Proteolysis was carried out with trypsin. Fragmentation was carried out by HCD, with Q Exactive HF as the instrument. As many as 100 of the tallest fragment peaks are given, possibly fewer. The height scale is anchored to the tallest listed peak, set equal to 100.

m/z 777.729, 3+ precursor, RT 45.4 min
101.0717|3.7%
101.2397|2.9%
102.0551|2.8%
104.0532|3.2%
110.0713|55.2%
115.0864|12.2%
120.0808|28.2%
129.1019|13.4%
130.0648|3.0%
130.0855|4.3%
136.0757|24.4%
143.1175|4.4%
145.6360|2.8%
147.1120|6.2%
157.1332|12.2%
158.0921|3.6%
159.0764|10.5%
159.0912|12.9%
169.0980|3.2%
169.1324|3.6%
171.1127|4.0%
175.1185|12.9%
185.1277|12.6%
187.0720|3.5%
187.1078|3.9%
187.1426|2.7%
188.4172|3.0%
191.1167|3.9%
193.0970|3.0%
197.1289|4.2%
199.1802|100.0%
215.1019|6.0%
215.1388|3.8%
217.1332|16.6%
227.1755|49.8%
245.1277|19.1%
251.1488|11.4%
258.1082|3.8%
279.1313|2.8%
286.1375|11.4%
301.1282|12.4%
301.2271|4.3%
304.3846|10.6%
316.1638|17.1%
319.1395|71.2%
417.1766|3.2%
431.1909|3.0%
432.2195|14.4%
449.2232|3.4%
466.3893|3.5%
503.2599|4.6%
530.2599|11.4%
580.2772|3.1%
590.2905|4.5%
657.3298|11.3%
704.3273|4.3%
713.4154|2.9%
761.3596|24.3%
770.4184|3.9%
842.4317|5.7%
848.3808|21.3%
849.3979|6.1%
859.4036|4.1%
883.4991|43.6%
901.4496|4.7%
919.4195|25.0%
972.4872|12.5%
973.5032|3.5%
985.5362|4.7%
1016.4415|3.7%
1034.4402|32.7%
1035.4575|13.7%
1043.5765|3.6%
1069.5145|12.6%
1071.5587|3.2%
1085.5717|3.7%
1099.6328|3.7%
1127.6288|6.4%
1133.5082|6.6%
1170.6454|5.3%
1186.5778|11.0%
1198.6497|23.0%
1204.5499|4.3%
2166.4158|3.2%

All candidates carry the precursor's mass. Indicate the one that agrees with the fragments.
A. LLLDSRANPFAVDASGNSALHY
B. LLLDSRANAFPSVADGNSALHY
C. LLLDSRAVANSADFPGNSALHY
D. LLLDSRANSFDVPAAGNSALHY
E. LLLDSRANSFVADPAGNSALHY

A, i.e. LLLDSRANPFAVDASGNSALHY.

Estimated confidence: 99%
Peak assignments:
mz,ion
319.1395,y2
432.2195,y3
503.2599,y4
590.2905,y5
704.3273,y6
761.3596,y7
848.3808,y8
919.4195,y9
1034.4402,y10
1133.5082,y11
1204.5499,y12
227.1755,b2
883.4991,b8
1127.6288,b10
1198.6497,b11
301.1282,y2-H2O
1016.4415,y10-H2O
199.1802,a2
143.1175,int(AV-CO)
157.1332,int(AL-CO)
159.0764,int(AS)
171.1127,int(AV)
185.1277,int(AL)
187.0720,int(DA)
187.1078,int(VD-CO)
215.1019,int(VD)
217.1332,int(PF-CO)
245.1277,int(PF)
251.1488,int(LH)
286.1375,int(AVD)
316.1638,int(PFA)
530.2599,int(PFAVD)
110.0713,Imm-H
120.0808,Imm-F
136.0757,Imm-Y